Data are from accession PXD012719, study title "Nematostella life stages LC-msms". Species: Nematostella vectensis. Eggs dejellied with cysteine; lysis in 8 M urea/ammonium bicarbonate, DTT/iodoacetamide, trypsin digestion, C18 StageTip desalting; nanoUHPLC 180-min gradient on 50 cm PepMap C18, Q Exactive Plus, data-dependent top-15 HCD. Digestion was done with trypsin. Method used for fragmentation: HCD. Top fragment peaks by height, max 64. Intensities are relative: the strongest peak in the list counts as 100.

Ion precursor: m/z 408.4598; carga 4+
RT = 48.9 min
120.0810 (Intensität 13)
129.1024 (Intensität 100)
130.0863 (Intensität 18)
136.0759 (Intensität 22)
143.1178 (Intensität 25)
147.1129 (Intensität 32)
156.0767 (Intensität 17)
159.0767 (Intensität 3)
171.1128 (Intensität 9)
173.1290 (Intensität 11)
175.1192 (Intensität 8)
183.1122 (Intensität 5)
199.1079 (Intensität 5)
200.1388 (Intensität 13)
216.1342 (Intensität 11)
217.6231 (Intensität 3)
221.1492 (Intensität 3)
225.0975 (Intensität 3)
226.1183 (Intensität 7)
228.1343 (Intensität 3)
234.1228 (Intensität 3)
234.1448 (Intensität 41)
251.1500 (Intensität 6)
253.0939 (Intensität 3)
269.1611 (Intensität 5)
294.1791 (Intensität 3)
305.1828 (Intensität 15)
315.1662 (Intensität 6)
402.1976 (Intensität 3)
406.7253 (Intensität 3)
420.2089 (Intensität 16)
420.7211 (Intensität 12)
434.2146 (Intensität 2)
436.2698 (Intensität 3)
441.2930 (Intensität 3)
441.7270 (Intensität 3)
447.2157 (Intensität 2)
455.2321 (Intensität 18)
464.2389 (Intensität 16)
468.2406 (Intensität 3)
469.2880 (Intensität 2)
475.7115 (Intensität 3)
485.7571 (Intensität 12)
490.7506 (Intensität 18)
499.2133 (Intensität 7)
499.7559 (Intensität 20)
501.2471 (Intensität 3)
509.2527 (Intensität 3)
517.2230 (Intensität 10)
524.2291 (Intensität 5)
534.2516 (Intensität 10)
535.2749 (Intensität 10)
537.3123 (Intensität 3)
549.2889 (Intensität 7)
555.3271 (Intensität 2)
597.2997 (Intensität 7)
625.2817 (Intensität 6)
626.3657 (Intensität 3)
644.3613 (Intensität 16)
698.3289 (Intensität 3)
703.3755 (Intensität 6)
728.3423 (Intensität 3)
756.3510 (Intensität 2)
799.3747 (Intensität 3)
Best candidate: AKDFQIHSAVNDASK (confidence 99%)
Precursor error: -0.6 ppm
Intensity explained: 68%
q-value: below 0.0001
Species: Nematostella vectensis
Measured neutral mass: 1629.810 Da
Ions assigned:
147.1129 y1
234.1448 y2
305.1828 y3
420.2089 y4
534.2516 y5
200.1388 b2
315.1662 b3
703.3755 b6
420.7211 b7^2
464.2389 b8^2
499.7559 b9^2
549.2889 b10^2
129.1024 y1-18
130.0863 y1-17
216.1342 y2-18
402.1976 y4-18
517.2230 y5-17
183.1122 b2-17
455.2321 b8-18^2
490.7506 b9-18^2
143.1178 internal-AV-28
159.0767 internal-SA
171.1128 internal-AV
225.0975 internal-HS
251.1500 internal-IH
120.0810 Imm-F